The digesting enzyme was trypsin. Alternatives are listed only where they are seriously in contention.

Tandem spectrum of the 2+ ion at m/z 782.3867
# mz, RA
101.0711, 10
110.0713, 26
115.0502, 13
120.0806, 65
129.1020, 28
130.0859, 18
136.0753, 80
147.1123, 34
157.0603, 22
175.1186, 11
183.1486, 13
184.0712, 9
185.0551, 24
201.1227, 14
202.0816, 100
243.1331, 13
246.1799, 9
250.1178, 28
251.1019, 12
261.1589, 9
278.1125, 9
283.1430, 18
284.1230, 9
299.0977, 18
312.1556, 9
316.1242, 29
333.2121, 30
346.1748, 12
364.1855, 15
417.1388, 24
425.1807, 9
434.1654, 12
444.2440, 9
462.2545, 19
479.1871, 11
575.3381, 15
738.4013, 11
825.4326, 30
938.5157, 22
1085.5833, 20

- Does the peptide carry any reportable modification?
  No, there is none to report.

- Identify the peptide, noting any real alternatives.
  SNNYFISYLESVK
Match probability: 0.99
Other possibilities: n/a

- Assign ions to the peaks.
    120.0806 Imm-F
  129.1020 y1-18
  130.0859 y1-17
  136.0753 Imm-Y
  147.1123 y1
  184.0712 b2-18
  185.0551 b2-17
  201.1227 int IS
  202.0816 b2
  243.1331 int LE
  246.1799 y2
  250.1178 int NY-28
  251.1019 int SY
  261.1589 int FI
  278.1125 int NY
  299.0977 b3-17
  316.1242 b3
  333.2121 y3
  346.1748 int ISY-18
  364.1855 int ISY
  425.1807 int NYF
  444.2440 y4-18
  462.2545 y4
  479.1871 b4
  575.3381 y5
  738.4013 y6
  825.4326 y7
  938.5157 y8
  1085.5833 y9

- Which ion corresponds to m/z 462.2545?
  Assignment for m/z 462.2545: y4, i.e. the last 4 residues (ESVK), charge 1+.

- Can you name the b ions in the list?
  b2, b3 and b4.